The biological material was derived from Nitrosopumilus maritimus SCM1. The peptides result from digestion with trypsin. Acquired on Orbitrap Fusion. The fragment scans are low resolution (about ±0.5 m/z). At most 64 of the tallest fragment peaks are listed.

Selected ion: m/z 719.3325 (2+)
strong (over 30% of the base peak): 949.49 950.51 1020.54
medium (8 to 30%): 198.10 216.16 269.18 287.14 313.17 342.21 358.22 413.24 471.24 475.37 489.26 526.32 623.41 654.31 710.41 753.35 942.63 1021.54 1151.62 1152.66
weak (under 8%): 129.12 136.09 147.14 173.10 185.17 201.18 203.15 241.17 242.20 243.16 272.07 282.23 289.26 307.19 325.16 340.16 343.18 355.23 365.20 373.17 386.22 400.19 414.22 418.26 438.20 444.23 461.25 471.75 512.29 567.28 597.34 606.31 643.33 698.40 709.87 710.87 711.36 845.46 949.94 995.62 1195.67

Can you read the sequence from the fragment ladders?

Given a precursor m/z of 719.3325 and a charge of 2+, the neutral mass equals 1436.650 Da.

Series: y; read from: C-terminus; start: water plus a proton (19.018):
y1 147.14: +128.12 = K/Q
y2 307.19: +160.05 = C(+57.02)
y3 438.20: +131.01 = M
y4 567.28: +129.08 = E
y5 654.31: +87.03 = S
y6 753.35: +99.04 = V
y8 949.49: +196.14 = a gap that may be P + V (this step gives no order)
y9 1020.54: +71.05 = A
y10 1151.62: +131.08 = M
The whole peptide (MH+) lies 286.04 above the last y ion, matching a stretch of undetermined residues

b ladder, read from the N-terminal end, beginning with a proton (1.007):
b ion 216.16: +215.15 = a gap that may be K/Q + S, or N + T (this step gives no order)
b ion 287.14: +70.98 = A
b ion 418.26: +131.12 = M
b ion 489.26: +71.00 = A

Result: <215.15>AMA<196.14>VSEMC(cam)(K/Q), incomplete where a mass is shown.

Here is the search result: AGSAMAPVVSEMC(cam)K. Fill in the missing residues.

Gap 215.15 -> AGS (215.091)
Gap 196.14 -> PV (196.121)
Its calculated mass is 1436.646 Da, and the precursor gives 1436.650.

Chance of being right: 99%
Explained peaks: y1 at 147.14 | y2 at 307.19 | y3 at 438.20 | y4 at 567.28 | y5 at 654.31 | y6 at 753.35 | y8 at 949.49 | y8^2 at 475.37 | y9 at 1020.54 | y10 at 1151.62 | b3 at 216.16 | b4 at 287.14 | b5 at 418.26 | b6 at 489.26 | y2-H2O at 289.26 | b3-H2O at 198.10 | b4-H2O at 269.18 | b5-H2O at 400.19 | b6-H2O at 471.24 | a6 at 461.25 | p-H2O^2 at 710.41 | y9 M+1 at 1021.54 | y10 M+1 at 1152.66